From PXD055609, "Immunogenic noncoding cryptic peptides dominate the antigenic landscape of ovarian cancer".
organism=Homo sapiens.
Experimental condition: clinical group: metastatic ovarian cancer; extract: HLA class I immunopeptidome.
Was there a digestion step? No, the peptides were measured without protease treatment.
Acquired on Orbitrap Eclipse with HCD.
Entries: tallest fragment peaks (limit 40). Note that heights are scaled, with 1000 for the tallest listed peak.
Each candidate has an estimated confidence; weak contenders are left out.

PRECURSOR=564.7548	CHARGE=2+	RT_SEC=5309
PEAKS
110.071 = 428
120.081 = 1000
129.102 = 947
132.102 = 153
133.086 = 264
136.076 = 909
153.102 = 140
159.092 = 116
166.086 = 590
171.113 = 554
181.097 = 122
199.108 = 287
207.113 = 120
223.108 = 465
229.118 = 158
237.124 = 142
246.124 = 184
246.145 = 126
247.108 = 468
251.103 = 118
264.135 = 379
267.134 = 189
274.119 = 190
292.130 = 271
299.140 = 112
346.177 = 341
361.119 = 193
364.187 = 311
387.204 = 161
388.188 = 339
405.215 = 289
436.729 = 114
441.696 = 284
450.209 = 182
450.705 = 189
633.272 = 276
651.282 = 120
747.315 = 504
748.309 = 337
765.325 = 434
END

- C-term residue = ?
  Residue: phenylalanine (F).

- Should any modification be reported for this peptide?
  No, there is none to report.

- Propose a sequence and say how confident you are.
  #1 QYLMDNPTF: 99%

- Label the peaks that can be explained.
  120.08: imm F | 136.08: imm Y | 166.09: y1 | 171.11: int PT-CO | 181.10: int PT-H2O | 199.11: int PT | 264.14: a2 | 267.13: y2 | 274.12: b2-H2O | 292.13: b2 | 346.18: y3-H2O | 361.12: int MDN | 364.19: y3 | 387.20: b3-H2O | 388.19: b3-NH3 | 405.22: b3 | 633.27: b5-H2O | 651.28: b5 | 747.32: b6-H2O | 765.33: b6

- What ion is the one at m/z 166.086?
  The peak at m/z 166.086 comes from y1, that is, the last residue (F), charge 1+.

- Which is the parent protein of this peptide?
  Pre-mRNA-processing factor 40 homolog A (PRPF40A, O75400), residues 555 to 563.

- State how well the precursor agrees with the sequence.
  The deviation from the calculated m/z of 564.7551 is -0.6 ppm.

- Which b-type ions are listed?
  b2, b3, b5 and b6.